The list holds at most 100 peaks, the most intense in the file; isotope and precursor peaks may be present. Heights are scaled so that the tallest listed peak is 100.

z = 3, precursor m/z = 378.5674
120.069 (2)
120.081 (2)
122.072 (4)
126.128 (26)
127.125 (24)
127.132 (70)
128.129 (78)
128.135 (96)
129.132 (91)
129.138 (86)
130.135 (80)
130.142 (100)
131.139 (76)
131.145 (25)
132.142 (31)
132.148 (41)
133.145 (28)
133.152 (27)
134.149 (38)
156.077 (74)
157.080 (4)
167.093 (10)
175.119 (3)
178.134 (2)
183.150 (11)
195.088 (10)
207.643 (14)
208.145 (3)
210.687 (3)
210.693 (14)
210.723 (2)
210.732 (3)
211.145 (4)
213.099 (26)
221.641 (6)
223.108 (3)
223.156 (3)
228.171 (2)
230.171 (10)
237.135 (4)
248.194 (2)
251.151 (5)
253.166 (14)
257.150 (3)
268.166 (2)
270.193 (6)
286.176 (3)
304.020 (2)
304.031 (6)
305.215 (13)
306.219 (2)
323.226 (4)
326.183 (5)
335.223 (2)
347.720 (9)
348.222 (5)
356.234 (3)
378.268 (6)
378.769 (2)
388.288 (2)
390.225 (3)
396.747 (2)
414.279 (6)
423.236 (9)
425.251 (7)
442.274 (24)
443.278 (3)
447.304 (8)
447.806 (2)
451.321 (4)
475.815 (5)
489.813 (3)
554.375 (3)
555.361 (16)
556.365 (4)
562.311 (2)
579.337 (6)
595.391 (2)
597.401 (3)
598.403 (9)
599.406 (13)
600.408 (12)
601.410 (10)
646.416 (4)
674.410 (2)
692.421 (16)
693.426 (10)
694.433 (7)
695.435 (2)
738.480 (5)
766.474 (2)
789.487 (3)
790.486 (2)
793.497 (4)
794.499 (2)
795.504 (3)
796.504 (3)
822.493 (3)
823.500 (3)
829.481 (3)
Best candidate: (+304.21)-HLRPLGH
Confidence in the match: confident, 99%
Not ruled out: nothing close
Modified residues: a TMTpro tag on the N-terminus
Formula: C45[13C]7H85N15[15N]2O11
Calculated mass: 1132.6790 Da
Precursor error: +1.2 ppm
Order not fixed by the main ion series: none
Peaks accounted for:
  156.077 y1
  213.099 y2
  326.183 y3
  423.236 y4
  579.337 y5
  692.421 y6
  442.274 b1
  221.641 b1++
  555.361 b2
  356.234 b3++
  489.813 b6++
  195.088 y2-H2O
  562.311 y5-NH3
  347.720 b3-NH3++
  414.279 a1
  268.166 internal PLG
  305.215 tag ion
  126.128 reporter
  127.125 reporter
  127.132 reporter
  128.129 reporter
  128.135 reporter
  129.132 reporter
  129.138 reporter
  130.135 reporter
  130.142 reporter
  131.139 reporter
  131.145 reporter
  132.142 reporter
  132.148 reporter
  133.145 reporter
  133.152 reporter
  134.149 reporter
  157.080 y1 isotope
  306.219 tag ion isotope
  348.222 b3-NH3++ isotope
  443.278 b1 isotope
  556.365 b2 isotope
  693.426 y6 isotope
  694.433 y6 2nd isotope
  695.435 y6 3rd isotope

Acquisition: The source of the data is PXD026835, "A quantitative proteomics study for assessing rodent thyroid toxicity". The specimen is from Rattus norvegicus. The sample: strain: Wistar (RjHan:WI), male; material: liver; fraction: 1. Peptides were generated by digestion with trypsin. Note that the data were acquired on Q Exactive HF with HCD fragmentation.